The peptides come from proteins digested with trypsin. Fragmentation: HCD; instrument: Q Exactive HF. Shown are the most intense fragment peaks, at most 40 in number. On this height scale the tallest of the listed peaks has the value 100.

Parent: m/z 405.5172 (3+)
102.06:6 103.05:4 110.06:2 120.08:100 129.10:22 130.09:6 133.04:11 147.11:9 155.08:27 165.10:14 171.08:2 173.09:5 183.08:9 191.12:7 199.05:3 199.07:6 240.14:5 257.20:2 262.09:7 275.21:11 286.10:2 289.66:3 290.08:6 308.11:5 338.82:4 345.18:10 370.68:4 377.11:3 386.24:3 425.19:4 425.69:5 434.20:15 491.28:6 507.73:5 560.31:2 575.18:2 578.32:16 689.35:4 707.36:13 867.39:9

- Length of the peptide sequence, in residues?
  It has 10 residues.

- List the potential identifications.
  EAFC[+57.0215]ESSEKK [high, 99%]

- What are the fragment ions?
  102.06	a1
120.08	F immonium
129.10	y1-H2O
130.09	y1-NH3
133.04	C(cam) immonium
147.11	y1
173.09	a2
183.08	b2-H2O
257.20	y2-H2O
262.09	int C[+57.0215]E-CO
275.21	y2
289.66	y5(2+)
290.08	int C[+57.0215]E
308.11	int FC[+57.0215]
338.82	y8(3+)
345.18	y6-H2O(2+)
377.11	int C[+57.0215]ES
386.24	y3-H2O
425.19	y7-H2O(2+)
425.69	y7-NH3(2+)
434.20	y7(2+)
491.28	y4
507.73	y8(2+)
560.31	y5-H2O
578.32	y5
689.35	y6-H2O
707.36	y6
867.39	y7